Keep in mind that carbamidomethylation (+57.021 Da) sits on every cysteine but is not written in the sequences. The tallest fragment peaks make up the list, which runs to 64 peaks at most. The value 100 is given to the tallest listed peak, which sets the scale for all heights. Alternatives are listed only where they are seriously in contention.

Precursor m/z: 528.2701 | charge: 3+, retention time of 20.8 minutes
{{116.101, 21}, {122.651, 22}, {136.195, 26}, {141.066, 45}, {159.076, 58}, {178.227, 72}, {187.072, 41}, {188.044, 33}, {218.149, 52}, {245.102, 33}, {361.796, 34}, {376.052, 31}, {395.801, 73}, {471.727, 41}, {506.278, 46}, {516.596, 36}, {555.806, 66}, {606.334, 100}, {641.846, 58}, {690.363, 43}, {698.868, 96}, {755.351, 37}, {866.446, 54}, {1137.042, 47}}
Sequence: GENATVNQRPANPSK
Assignment confidence: high, 90%
Error: +1.6 ppm; Intensity explained: 44%; Neutral mass: 1581.788 Da; Order not fixed by the main ion series: G1-E2, N7-K15
Assigned peaks: 606.334 is y11++ | 698.868 is y13++ | 555.806 is y10++ | 641.846 is y12++ | 159.076 is a2 | 506.278 is y9++ | 690.363 is y13-NH3++ | 187.072 is b2

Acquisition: Proteins were subjected to digestion with trypsin. The instrument in this experiment was Orbitrap Fusion Lumos; ions were fragmented by HCD.